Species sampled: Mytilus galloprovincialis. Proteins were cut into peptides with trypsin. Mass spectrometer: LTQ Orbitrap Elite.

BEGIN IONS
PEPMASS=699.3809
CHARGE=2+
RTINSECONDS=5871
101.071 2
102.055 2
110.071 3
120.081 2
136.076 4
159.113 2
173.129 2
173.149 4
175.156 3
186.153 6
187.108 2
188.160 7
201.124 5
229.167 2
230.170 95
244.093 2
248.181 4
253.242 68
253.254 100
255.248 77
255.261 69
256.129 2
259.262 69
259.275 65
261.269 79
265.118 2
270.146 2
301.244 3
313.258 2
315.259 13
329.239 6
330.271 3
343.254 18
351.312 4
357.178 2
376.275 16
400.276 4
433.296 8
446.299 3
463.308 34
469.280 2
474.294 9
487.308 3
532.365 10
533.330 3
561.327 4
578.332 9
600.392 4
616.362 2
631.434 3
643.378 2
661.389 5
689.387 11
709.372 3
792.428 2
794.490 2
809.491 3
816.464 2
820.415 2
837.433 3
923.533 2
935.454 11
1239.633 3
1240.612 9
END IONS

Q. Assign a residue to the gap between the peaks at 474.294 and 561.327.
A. Taking the difference yields 87.033, in agreement with serine (S), residue mass 87.032.

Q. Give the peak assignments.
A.
  376.28 y1 +K[TMT6plex]
  463.31 y2 +S
  578.33 y3 +N[Deamidated]
  709.37 y4 +M
  837.43 y5 +Q
  343.25 b1 +[TMT6plex]-L
  474.29 b2 +M
  561.33 b3 +S
  689.39 b4 +Q
  820.42 b5 +M
  935.45 b6 +N[Deamidated]
  315.26 a1
  446.30 a2
  533.33 a3
  661.39 a4
  792.43 a5
  101.07 immonium Q
  230.17 cleaved tag

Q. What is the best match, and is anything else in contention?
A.
#1 [TMT6plex]-LMSQMN[Deamidated]SK[TMT6plex]: very high, 99%

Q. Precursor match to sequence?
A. Expected m/z 699.3803; deviation +0.9 ppm.